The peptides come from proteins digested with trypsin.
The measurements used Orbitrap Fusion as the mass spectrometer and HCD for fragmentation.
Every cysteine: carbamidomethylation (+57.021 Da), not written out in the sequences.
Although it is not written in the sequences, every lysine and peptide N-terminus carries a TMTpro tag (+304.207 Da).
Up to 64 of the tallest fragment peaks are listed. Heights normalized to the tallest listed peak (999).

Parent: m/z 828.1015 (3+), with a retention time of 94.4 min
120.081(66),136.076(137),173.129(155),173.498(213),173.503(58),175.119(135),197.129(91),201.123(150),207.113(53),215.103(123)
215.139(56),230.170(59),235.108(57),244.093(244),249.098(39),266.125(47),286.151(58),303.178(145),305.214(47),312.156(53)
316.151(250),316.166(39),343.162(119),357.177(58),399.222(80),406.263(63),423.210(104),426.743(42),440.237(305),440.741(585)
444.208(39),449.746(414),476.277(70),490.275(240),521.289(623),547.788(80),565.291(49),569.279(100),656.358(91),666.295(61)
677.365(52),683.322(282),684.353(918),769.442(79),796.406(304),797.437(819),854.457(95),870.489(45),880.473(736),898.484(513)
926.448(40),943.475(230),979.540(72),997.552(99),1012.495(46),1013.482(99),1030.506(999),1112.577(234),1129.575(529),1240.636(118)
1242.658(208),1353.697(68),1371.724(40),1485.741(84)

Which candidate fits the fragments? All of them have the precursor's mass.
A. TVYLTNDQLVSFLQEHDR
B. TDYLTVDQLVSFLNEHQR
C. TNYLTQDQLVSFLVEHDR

Answer: B (TDYLTVDQLVSFLNEHQR).

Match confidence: 99%
Annotated peaks: y8 = 1030.506, b3 = 684.353, b4 = 797.437, b5-H2O = 880.473, b2 = 521.289, y9 = 1129.575, b5 = 898.484, y3 = 440.237, y6 = 796.406, y5 = 683.322, TVD internal = 316.151, DQ internal = 244.093, b7 = 1112.577, y7 = 943.475, y10 = 1242.658, TV-CO internal = 173.129, TV internal = 201.123, y2 = 303.178, imm Y = 136.076, y1 = 175.119, VD internal = 215.103, VDQ internal = 343.162, b8 = 1240.636, y3-NH3 = 423.210, y4 = 569.279, b6 = 997.552, y8-NH3 = 1013.482, LT-H2O internal = 197.129, a3 = 656.358, y12 = 1485.741, a4 = 769.442, b6-H2O = 979.540, imm F = 120.081, b1 = 406.263, y5-NH3 = 666.295, y2-NH3 = 286.151, DQL internal = 357.177, SF internal = 235.108, LT internal = 215.139, SF-CO internal = 207.113, y9 2+ = 565.291, whole tag = 305.214, HQ internal = 266.125, y8-H2O = 1012.495, a5 = 870.489, y7-NH3 = 926.448, TVDQ internal = 444.208